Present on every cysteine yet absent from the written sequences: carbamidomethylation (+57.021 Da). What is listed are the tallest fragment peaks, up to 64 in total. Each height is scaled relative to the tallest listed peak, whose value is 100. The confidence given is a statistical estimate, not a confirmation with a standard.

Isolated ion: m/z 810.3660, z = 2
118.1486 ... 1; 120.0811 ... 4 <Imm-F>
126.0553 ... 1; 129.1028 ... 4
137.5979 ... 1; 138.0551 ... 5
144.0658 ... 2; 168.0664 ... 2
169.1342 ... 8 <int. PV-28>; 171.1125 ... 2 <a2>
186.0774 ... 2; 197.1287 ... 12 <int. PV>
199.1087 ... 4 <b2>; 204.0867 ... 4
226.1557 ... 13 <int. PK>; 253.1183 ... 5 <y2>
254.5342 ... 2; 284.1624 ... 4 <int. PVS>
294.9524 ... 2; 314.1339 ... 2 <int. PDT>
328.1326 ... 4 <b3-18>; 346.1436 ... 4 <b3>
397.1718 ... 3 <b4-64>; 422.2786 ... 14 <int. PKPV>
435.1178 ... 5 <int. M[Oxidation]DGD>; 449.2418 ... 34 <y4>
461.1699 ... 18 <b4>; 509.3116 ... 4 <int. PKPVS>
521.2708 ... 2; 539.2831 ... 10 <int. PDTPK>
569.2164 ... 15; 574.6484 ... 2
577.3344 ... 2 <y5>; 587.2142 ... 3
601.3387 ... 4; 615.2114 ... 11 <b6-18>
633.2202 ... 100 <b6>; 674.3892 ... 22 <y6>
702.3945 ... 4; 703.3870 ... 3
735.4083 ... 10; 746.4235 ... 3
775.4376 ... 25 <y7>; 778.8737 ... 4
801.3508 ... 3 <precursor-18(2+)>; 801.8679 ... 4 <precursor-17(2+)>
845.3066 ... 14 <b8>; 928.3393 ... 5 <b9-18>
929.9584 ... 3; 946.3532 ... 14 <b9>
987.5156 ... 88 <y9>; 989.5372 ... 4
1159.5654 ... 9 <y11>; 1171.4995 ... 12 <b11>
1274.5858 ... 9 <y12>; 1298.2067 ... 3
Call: PTM[Oxidation]DGDPDTPKPVSF
Est. probability: 0.99
Other candidates: none
Matched intensity: 84%
Protein match: Cathelicidin antimicrobial peptide (CAMP, P49913)
Residues: 65-79
Species: Homo sapiens
Measured neutral mass: 1618.717 Da
Order not fixed by the main ion series: P1-T2, G5-D6, P7-D8, P12-V13, S14-F15

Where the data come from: Sample from Homo sapiens. Spectra were acquired by HCD fragmentation.